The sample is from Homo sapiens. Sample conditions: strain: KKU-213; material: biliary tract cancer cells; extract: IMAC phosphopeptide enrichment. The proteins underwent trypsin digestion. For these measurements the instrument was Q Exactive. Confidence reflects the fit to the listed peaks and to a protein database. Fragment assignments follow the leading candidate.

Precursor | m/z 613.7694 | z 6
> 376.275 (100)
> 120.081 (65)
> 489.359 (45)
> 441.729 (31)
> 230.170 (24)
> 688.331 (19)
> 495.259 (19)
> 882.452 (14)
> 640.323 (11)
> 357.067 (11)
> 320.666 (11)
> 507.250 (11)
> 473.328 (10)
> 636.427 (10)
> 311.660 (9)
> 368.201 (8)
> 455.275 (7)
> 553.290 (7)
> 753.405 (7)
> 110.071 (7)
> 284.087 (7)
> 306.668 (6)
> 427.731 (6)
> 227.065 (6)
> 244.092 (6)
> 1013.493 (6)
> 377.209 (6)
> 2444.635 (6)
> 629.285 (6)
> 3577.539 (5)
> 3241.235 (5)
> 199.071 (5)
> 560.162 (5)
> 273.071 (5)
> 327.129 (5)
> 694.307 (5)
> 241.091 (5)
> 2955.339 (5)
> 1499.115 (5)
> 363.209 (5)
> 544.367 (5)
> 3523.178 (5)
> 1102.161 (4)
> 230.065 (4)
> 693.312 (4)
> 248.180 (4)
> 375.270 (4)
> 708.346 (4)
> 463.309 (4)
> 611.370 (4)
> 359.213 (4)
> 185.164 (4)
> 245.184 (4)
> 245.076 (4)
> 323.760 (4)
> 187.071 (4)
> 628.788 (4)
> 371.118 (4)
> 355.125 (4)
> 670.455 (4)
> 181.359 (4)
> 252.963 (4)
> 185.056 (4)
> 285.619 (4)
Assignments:
- 376.275: y1
- 489.359: y2
- 245.184: y2++
- 636.427: y3
- 359.213: b1
- 553.290: b3
- 640.323: b4
- 320.666: b4++
- 753.405: b5
- 377.209: b5++
- 882.452: b6
- 441.729: b6++
- 1013.493: b7
- 507.250: b7++
- 628.788: b9++
- 693.312: b10++
- 311.660: b4-H2O++
- 368.201: b5-H2O++
- 187.071: int. AD
- 227.065: int. EN(deam)-H2O
- 244.092: int. EN
- 245.076: int. EN(deam)
- 110.071: imm(H)
- 120.081: imm(F)
- 230.170: whole tag
- 629.285: b9++ M+1
Matches:
1. (tmt)-EGHSLEMENENLVEN(deam)GADS(ph)DEDDNSFLK(tmt) selected as M+1	low, 60%
2. (tmt)-EGHSLEMENENLVENGADS(ph)DEDDNSFLK(tmt) selected as M+2	very low, 10%
3. (tmt)-EGHSLEMENEN(deam)LVENGADS(ph)DEDDNSFLK(tmt) selected as M+1	very low, 5%
4. (tmt)-EGHSLEMENENLVENGADSDEDDNS(ph)FLK(tmt) selected as M+2	very low, 5%
From protein: LIM domain and actin-binding protein 1 (LIMA1, Q9UHB6); Protein positions: 668-695; Neutral mass: 3676.573 Da (M+1 peak)